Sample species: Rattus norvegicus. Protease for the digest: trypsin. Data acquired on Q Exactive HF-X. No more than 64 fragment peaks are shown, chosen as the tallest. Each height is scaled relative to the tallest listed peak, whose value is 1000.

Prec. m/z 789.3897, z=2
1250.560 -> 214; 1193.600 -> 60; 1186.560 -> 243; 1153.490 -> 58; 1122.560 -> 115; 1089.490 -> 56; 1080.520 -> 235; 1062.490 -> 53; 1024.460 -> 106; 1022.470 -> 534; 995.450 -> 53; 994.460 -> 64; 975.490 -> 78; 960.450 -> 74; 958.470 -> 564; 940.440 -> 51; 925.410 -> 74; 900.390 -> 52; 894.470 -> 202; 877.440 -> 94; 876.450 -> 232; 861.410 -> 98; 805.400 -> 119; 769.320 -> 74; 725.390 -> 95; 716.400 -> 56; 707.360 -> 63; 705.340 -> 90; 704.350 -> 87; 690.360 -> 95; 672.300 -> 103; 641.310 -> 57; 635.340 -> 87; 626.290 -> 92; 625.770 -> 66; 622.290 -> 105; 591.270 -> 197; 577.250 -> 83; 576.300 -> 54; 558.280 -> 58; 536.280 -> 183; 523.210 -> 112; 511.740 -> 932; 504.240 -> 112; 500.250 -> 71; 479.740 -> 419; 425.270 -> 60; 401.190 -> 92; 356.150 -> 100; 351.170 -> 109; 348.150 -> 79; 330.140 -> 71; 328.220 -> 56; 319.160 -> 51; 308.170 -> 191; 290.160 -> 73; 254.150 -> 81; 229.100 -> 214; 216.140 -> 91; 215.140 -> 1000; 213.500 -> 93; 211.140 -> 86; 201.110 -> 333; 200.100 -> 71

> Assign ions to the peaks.
215.140: b_2+, 254.150: internal-PGV, 328.220: b_3+, 351.170: y_3+, 425.270: b_4+, 500.250: internal-PGVM[+15.9949]V, 511.740: y_10++, 523.210: y_5+, 577.250: y_11++, 622.290: y_6+, 625.770: y_12++, 769.320: y_7+, 861.410: y_9-CH4SO+, 925.410: y_9+, 958.470: y_10-CH4SO+, 1022.470: y_10+, 1153.490: y_11+, 1186.560: y_12-CH4SO+, 1250.560: y_12+

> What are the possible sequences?
TLLPMPGVM[+15.9949]VGDM[+15.9949]GK
Reliability: 99%
Could also be: none